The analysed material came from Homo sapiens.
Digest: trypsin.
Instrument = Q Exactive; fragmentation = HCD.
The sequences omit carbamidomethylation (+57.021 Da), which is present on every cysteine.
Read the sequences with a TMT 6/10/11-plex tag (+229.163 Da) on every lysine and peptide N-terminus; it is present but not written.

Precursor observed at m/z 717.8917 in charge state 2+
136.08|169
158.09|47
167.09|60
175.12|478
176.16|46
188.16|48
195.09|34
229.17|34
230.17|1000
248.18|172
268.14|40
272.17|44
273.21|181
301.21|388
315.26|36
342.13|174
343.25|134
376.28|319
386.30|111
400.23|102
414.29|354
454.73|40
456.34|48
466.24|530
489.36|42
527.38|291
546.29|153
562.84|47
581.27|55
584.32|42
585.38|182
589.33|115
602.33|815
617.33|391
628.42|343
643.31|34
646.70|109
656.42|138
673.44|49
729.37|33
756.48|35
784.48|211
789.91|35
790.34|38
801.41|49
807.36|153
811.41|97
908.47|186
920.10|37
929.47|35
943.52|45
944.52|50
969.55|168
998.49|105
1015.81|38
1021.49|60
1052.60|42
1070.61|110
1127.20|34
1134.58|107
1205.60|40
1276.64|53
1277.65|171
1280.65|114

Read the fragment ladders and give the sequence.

The precursor appears at m/z 717.8917 with charge 2+; its neutral mass is 1433.769 Da.

From a start of water plus a proton (19.018), the y ions read from the C-terminal end:
y1 175.12: +156.10 = R
y3 466.24: +291.12 = maybe Q + Y; order not shown
y4 581.27: +115.03 = D
y6 807.36: +226.09 = maybe E + P; order not shown
y8 1021.49: +214.13 = maybe L/I + T; order not shown
y9 1134.58: +113.09 = L/I
Interval from the last y ion to the full peptide (MH+): 300.20 = A with the terminal +229.16

b series from the N-terminal end, starting value H+ (1.007):
b1 301.21: +300.20 = A with the terminal +229.16
b2 414.29: +113.08 = L/I
b3 527.38: +113.09 = L/I
b4 628.42: +101.04 = T
b? 969.55: +341.13 = an open gap
Gap from the last b ion to MH+ - H2O: 447.22 = an open gap

From these steps alone: ALLT(226.09 Da)D(291.12 Da)R. Read L as L or I.

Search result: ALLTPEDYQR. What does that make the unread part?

226.09 Da is PE, whose residues add up to 226.095.
291.12 Da is YQ, whose residues add up to 291.122.
Peptide mass: 1433.772 Da (calculated).

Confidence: firm
Identified fragments: 175.12 (y1), 466.24 (y3), 581.27 (y4), 807.36 (y6), 1021.49 (y8), 1134.58 (y9), 301.21 (b1), 414.29 (b2), 527.38 (b3), 628.42 (b4), 969.55 (b7), 158.09 (y1-NH3), 790.34 (y6-NH3), 273.21 (a1), 386.30 (a2), 342.13 (int(PED)), 136.08 (immonium Y), 230.17 (cleaved tag)